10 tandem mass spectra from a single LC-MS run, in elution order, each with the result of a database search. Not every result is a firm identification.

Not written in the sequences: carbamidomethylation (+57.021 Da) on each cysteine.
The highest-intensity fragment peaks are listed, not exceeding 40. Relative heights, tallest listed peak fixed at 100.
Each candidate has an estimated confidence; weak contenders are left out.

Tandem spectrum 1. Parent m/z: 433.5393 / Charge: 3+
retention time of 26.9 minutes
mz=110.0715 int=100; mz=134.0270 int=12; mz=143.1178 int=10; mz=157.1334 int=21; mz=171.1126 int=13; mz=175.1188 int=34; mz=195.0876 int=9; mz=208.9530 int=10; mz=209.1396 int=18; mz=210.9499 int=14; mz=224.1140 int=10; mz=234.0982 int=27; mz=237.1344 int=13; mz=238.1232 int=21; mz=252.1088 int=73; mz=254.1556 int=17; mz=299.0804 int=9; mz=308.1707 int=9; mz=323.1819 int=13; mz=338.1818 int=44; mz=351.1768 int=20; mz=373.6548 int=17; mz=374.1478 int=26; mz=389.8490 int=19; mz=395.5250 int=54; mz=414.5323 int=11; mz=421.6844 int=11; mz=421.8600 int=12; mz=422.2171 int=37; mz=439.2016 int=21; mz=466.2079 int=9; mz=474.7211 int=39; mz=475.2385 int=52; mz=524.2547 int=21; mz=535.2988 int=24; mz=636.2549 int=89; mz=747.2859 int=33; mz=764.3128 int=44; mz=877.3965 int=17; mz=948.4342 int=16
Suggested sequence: GGHVALQ[Deamidated]CHYR, probability 0.99
PTMs: deamidation on Q7; Precursor error: -1.9 ppm; Explained intensity: 78%; From protein: Killer cell immunoglobulin-like receptor 3DL2 (KIR3DL2, P43630); Residues: 42-52; Order not fixed by the main ion series: Q7-C8
Ions assigned: 110.0715 Imm-H | 143.1178 internal-VA-CO | 171.1126 internal-VA | 175.1188 y1 | 195.0876 internal-GH | 209.1396 internal-HV-CO | 224.1140 a3 | 234.0982 b3-H2O | 237.1344 internal-HV | 238.1232 y3++ | 252.1088 b3 | 308.1707 internal-HVA | 323.1819 a4 | 338.1818 y2 | 351.1768 b4 | 374.1478 y5-NH3++ | 395.5250 y9+++ | 414.5323 y10+++ | 422.2171 b5 | 439.2016 y6++ | 466.2079 y7-NH3++ | 474.7211 y7++ | 475.2385 y3 | 524.2547 y8++ | 535.2988 b6 | 747.2859 y5-NH3 | 764.3128 y5 | 877.3965 y6 | 948.4342 y7

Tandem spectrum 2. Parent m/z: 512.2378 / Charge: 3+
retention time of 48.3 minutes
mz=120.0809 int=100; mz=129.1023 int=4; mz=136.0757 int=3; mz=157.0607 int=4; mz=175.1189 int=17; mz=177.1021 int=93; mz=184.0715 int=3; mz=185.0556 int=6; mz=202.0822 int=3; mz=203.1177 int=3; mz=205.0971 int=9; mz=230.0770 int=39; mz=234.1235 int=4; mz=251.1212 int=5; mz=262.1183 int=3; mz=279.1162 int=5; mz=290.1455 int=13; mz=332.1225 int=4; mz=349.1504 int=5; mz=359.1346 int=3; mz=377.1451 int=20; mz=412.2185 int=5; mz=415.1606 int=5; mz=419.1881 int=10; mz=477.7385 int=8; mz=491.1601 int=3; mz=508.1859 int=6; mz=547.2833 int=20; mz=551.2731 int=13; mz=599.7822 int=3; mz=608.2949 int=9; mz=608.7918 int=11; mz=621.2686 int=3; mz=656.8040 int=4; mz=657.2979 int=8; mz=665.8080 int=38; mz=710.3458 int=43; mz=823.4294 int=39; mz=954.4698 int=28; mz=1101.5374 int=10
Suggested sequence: GFN[Deamidated]NFMLYKEDR, probability 0.70 / GFNN[Deamidated]FMLYKEDR, probability 0.25
Positional isomers that this scan does not fully resolve.
From protein: Killer cell immunoglobulin-like receptor 3DL2 (KIR3DL2, P43630); Residues: 54-65
Ions assigned (top candidate): 120.0809 Imm-F | 136.0757 Imm-Y | 175.1189 y1 | 177.1021 a2 | 202.0822 internal-N[Deamidated]N-CO | 205.0971 b2 | 230.0770 internal-N[Deamidated]N | 234.1235 internal-NF-CO | 251.1212 internal-FM-CO | 262.1183 internal-NF | 279.1162 internal-FM | 290.1455 y2 | 377.1451 internal-FN[Deamidated]N | 412.2185 y6++ | 419.1881 y3 | 477.7385 y7++ | 508.1859 internal-N[Deamidated]NFM | 547.2833 y4 | 551.2731 y8++ | 599.7822 y9-NH3++ | 608.2949 y9++ | 608.7918 y9++ isotope | 656.8040 y10-H2O++ | 657.2979 y10-NH3++ | 665.8080 y10++ | 710.3458 y5 | 823.4294 y6 | 954.4698 y7 | 1101.5374 y8

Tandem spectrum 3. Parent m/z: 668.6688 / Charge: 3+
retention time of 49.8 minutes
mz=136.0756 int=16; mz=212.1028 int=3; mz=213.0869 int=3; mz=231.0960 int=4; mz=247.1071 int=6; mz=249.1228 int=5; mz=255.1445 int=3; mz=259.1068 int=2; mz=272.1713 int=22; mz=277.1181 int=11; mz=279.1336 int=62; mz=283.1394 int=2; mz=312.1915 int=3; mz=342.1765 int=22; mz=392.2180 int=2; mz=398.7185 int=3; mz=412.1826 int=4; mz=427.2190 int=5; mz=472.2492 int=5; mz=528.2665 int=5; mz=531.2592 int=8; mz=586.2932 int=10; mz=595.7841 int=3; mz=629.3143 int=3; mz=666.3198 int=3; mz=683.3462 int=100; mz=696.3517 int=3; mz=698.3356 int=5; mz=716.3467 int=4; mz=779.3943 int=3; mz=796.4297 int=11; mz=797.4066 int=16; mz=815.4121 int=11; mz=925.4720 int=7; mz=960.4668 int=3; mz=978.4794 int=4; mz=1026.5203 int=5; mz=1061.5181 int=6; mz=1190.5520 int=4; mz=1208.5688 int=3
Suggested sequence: TPLTDTSVYTELPNAEPR, probability 0.99
PTMs: none; Precursor error: -0.1 ppm; Explained intensity: 74%; From protein: Killer cell immunoglobulin-like receptor 3DL2 (KIR3DL2, P43630); Residues: 420-437; Order not fixed by the main ion series: T1-L3, T4-D5, A15-E16, P17-R18
Ions assigned: 136.0756 Imm-Y | 212.1028 internal-PN | 213.0869 internal-TE-H2O | 231.0960 internal-TE | 255.1445 y2-NH3 | 272.1713 y2 | 283.1394 internal-PNA | 312.1915 b3 | 342.1765 y6++ | 398.7185 y7++ | 412.1826 internal-PNAE | 427.2190 internal-PLTD | 472.2492 y4 | 528.2665 b5 | 586.2932 y5 | 629.3143 b6 | 666.3198 y6-NH3 | 683.3462 y6 | 698.3356 b7-H2O | 716.3467 b7 | 796.4297 y7 | 797.4066 b8-H2O | 815.4121 b8 | 925.4720 y8 | 960.4668 b9-H2O | 978.4794 b9 | 1026.5203 y9 | 1061.5181 b10-H2O | 1190.5520 b11-H2O | 1208.5688 b11

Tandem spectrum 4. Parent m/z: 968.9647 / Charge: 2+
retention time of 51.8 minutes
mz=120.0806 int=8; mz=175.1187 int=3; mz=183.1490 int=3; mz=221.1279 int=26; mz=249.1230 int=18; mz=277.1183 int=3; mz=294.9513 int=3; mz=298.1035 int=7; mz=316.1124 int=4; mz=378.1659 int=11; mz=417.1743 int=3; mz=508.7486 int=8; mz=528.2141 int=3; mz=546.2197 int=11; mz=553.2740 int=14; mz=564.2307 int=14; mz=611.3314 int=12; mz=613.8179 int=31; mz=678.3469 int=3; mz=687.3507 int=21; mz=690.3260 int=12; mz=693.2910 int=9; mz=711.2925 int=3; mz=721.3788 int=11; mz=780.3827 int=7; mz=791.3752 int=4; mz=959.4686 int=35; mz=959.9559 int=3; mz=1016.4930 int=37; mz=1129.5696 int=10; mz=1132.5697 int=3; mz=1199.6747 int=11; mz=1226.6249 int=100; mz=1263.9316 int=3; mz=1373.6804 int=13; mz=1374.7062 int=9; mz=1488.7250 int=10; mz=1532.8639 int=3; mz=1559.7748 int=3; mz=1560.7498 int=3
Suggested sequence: TFQ[Deamidated]ADFPLGPATHGGTYR, probability 0.99
PTMs: deamidation on Q3; Precursor error: +1.7 ppm; Explained intensity: 85%; Order not fixed by the main ion series: T1-F2, P10-A11, G14-Y17
Ions assigned: 120.0806 Imm-F | 175.1187 y1 | 221.1279 a2 | 249.1230 b2 | 277.1183 internal-FQ[Deamidated] | 316.1124 internal-Q[Deamidated]AD | 378.1659 b3 | 508.7486 y10++ | 546.2197 b5-H2O | 553.2740 y5 | 564.2307 b5 | 613.8179 y12++ | 678.3469 y13-H2O++ | 687.3507 y13++ | 690.3260 y6 | 693.2910 b6-H2O | 711.2925 b6 | 780.3827 y15++ | 791.3752 y7 | 959.4686 y9 | 959.9559 parent-H2O++ | 1016.4930 y10 | 1129.5696 y11 | 1226.6249 y12 | 1373.6804 y13 | 1488.7250 y14 | 1559.7748 y15

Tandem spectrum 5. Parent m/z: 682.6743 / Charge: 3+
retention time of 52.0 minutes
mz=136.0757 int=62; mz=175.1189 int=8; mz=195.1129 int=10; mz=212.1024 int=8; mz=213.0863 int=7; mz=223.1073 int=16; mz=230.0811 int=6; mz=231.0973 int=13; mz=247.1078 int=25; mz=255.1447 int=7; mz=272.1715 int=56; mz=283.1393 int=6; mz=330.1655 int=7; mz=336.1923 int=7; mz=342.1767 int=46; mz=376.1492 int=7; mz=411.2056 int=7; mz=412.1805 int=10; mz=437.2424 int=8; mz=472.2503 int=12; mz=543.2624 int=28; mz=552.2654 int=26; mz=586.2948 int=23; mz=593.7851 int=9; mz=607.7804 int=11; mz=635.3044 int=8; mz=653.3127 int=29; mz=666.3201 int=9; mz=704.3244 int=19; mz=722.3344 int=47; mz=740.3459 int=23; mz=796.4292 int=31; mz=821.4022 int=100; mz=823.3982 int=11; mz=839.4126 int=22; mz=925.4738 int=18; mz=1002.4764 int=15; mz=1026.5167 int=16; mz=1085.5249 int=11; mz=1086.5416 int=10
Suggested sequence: [Acetyl]-TPLTDTSVYTELPNAEPR, probability 0.90
PTMs: acetylation on the N-terminus; Precursor error: +2.8 ppm; Explained intensity: 61%; From protein: Killer cell immunoglobulin-like receptor 3DL2 (KIR3DL2, P43630); Residues: 420-437; Order not fixed by the main ion series: T1-Y9, A15-E16
Ions assigned: 136.0757 Imm-Y | 175.1189 y1 | 212.1024 internal-PN | 213.0863 internal-TE-H2O | 223.1073 b2-H2O | 231.0973 internal-TE | 255.1447 y2-NH3 | 272.1715 y2 | 283.1393 internal-PNA | 330.1655 internal-LTD | 336.1923 b3-H2O | 342.1767 y6++ | 412.1805 internal-PNAE | 437.2424 b4-H2O | 472.2503 y4 | 552.2654 b5-H2O | 586.2948 y5 | 653.3127 b6-H2O | 666.3201 y6-NH3 | 740.3459 b7-H2O | 796.4292 y7 | 839.4126 b8-H2O | 925.4738 y8 | 1002.4764 b9-H2O | 1026.5167 y9

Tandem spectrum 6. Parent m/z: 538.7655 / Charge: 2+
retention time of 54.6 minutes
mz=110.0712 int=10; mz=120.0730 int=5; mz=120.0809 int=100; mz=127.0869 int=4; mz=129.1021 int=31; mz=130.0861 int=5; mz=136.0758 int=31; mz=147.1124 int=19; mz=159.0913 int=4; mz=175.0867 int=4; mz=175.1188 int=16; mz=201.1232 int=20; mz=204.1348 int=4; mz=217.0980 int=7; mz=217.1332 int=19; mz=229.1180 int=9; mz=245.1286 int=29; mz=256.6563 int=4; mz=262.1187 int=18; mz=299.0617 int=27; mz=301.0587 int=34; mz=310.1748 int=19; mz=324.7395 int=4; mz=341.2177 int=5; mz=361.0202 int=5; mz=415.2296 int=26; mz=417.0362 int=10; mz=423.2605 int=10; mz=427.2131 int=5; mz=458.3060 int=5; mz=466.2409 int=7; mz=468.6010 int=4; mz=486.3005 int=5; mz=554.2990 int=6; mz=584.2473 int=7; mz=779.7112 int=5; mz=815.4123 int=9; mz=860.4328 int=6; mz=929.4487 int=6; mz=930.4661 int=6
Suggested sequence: FNNFMLYK, probability 0.99
PTMs: none; Precursor error: +0.3 ppm; Explained intensity: 46%; Order not fixed by the main ion series: N3-F4
Ions assigned: 120.0809 Imm-F | 129.1021 y1-H2O | 130.0861 y1-NH3 | 136.0758 Imm-Y | 147.1124 y1 | 262.1187 b2 | 310.1748 y2 | 423.2605 y3 | 554.2990 y4 | 815.4123 y6 | 929.4487 y7

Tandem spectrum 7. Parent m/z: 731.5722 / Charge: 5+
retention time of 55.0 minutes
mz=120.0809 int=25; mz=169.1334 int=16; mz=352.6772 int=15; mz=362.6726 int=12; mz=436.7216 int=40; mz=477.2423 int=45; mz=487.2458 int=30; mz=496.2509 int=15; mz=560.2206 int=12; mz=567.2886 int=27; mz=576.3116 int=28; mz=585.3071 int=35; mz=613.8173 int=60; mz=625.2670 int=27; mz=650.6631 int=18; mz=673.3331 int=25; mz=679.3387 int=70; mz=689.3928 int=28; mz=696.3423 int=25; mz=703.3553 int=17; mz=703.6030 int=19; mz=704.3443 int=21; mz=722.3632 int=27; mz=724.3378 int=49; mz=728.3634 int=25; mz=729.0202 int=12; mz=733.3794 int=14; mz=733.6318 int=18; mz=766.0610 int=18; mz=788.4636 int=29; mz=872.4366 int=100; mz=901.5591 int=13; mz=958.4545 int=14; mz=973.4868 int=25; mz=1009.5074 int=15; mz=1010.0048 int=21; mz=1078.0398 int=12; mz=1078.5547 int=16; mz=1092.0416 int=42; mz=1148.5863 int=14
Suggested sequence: EDRSHVPIFHGRIFQESFIMGPVTPAHAGTYR as its M+1 isotope, probability 0.90
PTMs: none; Explained intensity: 66%; From protein: Killer cell immunoglobulin-like receptor 3DL2 (KIR3DL2, P43630); Residues: 63-94; Order not fixed by the main ion series: E1-H5, P7-F18, P22-V23, P25-A26, G29-R32
Ions assigned: 120.0809 Imm-F | 352.6772 y6++ | 362.6726 b6++ | 436.7216 y8++ | 487.2458 y9++ | 496.2509 y4 | 567.2886 y5 | 585.3071 y11++ | 613.8173 y12++ | 625.2670 b5 | 679.3387 y13++ | 696.3423 a6 | 704.3443 y6 | 724.3378 b6 | 728.3634 b18+++ | 766.0610 b19+++ | 872.4366 y8 | 973.4868 y9 | 1009.5074 b17-H2O++ | 1010.0048 b17-H2O++ isotope | 1092.0416 b18++ | 1148.5863 b19++

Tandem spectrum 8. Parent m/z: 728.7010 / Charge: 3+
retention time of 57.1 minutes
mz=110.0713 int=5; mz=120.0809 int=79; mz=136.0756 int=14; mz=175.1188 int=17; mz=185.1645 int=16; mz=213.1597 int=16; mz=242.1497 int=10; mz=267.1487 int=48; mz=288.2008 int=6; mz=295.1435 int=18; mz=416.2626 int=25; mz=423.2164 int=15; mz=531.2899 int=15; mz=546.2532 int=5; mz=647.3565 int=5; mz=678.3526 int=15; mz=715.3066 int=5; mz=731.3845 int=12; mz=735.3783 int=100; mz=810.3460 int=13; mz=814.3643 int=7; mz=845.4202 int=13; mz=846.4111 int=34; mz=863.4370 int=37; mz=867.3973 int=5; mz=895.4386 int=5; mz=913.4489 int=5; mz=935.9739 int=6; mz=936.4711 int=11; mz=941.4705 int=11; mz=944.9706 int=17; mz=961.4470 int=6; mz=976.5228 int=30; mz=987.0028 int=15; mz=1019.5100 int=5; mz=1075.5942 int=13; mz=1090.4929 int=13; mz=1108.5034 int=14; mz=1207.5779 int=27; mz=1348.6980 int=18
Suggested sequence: FFTSNTHSSVVLQGFDQLR as its M+1 isotope, probability 0.90
PTMs: none; Explained intensity: 85%; From protein: Kelch-like protein 9 (KLHL9, Q9P2J3); Residues: 26-44; Order not fixed by the main ion series: T3-H7, S8-V10
Ions assigned: 110.0713 Imm-H | 120.0809 Imm-F | 175.1188 y1 | 185.1645 internal-VL-CO | 213.1597 internal-VL | 242.1497 internal-LQ | 267.1487 a2 | 288.2008 y2 | 295.1435 b2 | 416.2626 y3 | 423.2164 y7-H2O++ | 531.2899 y4 | 546.2532 b10-NH3++ | 678.3526 y5 | 735.3783 y6 | 845.4202 y7-H2O | 846.4111 y7-NH3 | 863.4370 y7 | 935.9739 y17-H2O++ | 936.4711 y17-NH3++ | 944.9706 y17++ | 976.5228 y8 | 1075.5942 y9 | 1090.4929 b10-H2O | 1108.5034 b10 | 1207.5779 b11 | 1348.6980 y12

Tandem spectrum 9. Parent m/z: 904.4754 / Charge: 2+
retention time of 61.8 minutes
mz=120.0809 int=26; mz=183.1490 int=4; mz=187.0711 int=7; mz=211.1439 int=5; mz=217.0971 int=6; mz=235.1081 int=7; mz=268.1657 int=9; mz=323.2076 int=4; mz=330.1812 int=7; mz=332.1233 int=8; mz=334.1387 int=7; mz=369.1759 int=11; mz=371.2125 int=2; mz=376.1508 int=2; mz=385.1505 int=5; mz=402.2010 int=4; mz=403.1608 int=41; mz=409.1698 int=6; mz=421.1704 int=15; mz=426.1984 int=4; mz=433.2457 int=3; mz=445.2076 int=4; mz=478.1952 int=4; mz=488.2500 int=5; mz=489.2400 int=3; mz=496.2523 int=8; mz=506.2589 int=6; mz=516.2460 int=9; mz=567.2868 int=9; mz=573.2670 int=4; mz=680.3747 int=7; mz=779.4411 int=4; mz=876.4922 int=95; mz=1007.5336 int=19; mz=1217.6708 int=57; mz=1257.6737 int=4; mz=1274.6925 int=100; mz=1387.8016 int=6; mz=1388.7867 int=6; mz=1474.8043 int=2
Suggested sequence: AN[Deamidated]FSIGPLMPVLAGTYR, probability 0.99
PTMs: deamidation on N2; Precursor error: +1.3 ppm; Explained intensity: 83%; From protein: Killer cell immunoglobulin-like receptor 3DL2 (KIR3DL2, P43630); Residues: 178-194; Order not fixed by the main ion series: A1-N2, P7-L8, G14-R17
Ions assigned: 120.0809 Imm-F | 183.1490 internal-PL-CO | 187.0711 b2 | 211.1439 internal-PL | 217.0971 internal-FS-H2O | 235.1081 internal-FS | 268.1657 internal-IGP | 334.1387 b3 | 403.1608 b4-H2O | 421.1704 b4 | 496.2523 y4 | 516.2460 b5-H2O | 567.2868 y5 | 573.2670 b6-H2O | 680.3747 y6 | 779.4411 y7 | 876.4922 y8 | 1007.5336 y9 | 1217.6708 y11 | 1257.6737 y12-NH3 | 1274.6925 y12 | 1474.8043 y14

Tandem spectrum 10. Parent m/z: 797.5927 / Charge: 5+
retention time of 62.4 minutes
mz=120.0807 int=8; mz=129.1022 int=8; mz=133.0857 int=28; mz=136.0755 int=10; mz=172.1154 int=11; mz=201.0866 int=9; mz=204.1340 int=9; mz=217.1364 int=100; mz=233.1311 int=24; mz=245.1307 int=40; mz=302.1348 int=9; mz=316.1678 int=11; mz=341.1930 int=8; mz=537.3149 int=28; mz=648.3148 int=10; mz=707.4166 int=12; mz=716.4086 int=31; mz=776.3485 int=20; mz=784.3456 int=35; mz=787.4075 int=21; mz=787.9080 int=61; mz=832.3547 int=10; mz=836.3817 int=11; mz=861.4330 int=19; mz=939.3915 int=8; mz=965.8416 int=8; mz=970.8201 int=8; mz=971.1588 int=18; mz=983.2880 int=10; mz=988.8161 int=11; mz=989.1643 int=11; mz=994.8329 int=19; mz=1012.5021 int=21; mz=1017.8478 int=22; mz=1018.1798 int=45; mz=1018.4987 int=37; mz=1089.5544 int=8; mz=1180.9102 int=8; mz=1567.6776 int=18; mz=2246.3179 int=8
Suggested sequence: MIAETSSGGVAANDVIVHITLHSLPFGGVGNSGM[Oxidation]GSYHGK, probability 0.60
Ions assigned: 120.0807 Imm-F | 129.1022 y1-H2O | 136.0755 Imm-Y | 204.1340 y2 | 217.1364 a2 | 245.1307 b2 | 302.1348 internal-AET | 316.1678 b3 | 341.1930 y3 | 648.3148 y6 | 784.3456 y16++ | 939.3915 y9 | 1017.8478 y30+++ | 1018.1798 y30+++ isotope | 1567.6776 y16

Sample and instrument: The specimen is from Homo sapiens. Proteins were proteolysed with trypsin. Fragmentation technique: HCD.